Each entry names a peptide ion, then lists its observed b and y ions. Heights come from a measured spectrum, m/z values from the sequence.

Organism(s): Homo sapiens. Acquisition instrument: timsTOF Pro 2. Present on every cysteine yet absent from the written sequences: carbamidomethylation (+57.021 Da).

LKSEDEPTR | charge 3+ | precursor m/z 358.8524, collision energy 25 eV
mz 276.167 intens 42 = y2
mz 309.148 intens 51 = y5++
mz 329.218 intens 81 = b3
mz 373.219 intens 100 = y3
mz 502.262 intens 43 = y4
mz 573.288 intens 63 = b5
mz 617.289 intens 34 = y5
mz 746.332 intens 27 = y6
mz 833.364 intens 71 = y7

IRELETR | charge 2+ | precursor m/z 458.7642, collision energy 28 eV
mz 276.167 intens 69 = y2
mz 399.235 intens 26 = b3
mz 405.209 intens 13 = y3
mz 512.319 intens 19 = b4
mz 518.293 intens 31 = y4
mz 641.362 intens 100 = b5
mz 647.336 intens 55 = y5
mz 742.409 intens 11 = b6
mz 803.437 intens 12 = y6

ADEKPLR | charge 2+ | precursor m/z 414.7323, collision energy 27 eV
mz 288.203 intens 5 = y2
mz 385.256 intens 77 = y3
mz 513.351 intens 100 = y4
mz 541.262 intens 12 = b5
mz 642.393 intens 31 = y5
mz 757.420 intens 16 = y6

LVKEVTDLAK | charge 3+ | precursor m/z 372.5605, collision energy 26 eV
mz 218.150 intens 78 = y2
mz 331.234 intens 40 = y3
mz 446.261 intens 77 = y4
mz 470.297 intens 64 = b4
mz 547.309 intens 52 = y5
mz 569.366 intens 20 = b5
mz 646.377 intens 46 = y6
mz 670.413 intens 37 = b6
mz 775.420 intens 100 = y7
mz 785.440 intens 27 = b7
mz 903.515 intens 22 = y8